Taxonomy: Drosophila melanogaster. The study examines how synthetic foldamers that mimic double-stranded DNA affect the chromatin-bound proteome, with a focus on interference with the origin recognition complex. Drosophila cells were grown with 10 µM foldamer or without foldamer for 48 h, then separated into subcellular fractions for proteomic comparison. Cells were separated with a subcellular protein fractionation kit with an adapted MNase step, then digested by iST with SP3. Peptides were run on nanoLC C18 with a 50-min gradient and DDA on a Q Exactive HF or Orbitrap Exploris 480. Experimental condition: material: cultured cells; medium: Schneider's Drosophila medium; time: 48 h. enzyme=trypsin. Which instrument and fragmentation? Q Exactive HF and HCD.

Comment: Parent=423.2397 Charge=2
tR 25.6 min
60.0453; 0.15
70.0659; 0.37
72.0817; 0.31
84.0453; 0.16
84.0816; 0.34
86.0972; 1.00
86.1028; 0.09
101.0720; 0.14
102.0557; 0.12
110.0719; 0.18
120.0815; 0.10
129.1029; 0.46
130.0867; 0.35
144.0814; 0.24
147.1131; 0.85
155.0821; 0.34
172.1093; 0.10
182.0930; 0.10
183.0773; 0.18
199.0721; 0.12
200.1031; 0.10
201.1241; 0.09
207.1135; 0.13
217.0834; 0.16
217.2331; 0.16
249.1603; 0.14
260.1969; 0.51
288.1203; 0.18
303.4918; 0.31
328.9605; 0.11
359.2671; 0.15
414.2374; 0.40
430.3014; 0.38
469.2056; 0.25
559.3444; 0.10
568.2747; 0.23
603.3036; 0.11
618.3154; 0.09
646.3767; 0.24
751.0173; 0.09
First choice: QASEAVLK - 99%
Modifications: none | Molecular formula: C36H64N10O13 | Calculated mass: 844.4654 Da | Precursor mass error: -0.7 ppm | Cleavages seen: 6 of 7 | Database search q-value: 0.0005 | Precursor neutral mass: 844.465 Da
Annotation:
60.0453: imm. S
72.0817: imm. V
84.0453: imm. E-H2O
84.0816: imm. K-NH3
86.0972: imm. L/I
101.0720: a1
102.0557: imm. E
129.1029: y1-H2O
130.0867: y1-NH3
147.1131: y1
172.1093: a2
182.0930: b2-H2O
183.0773: b2-NH3
199.0721: internal-SE-H2O
200.1031: b2
217.0834: internal-SE
260.1969: y2
288.1203: internal-ASE
359.2671: y3
414.2374: prec-H2O²⁺
430.3014: y4
469.2056: b5-H2O
559.3444: y5
568.2747: b6-H2O
646.3767: y6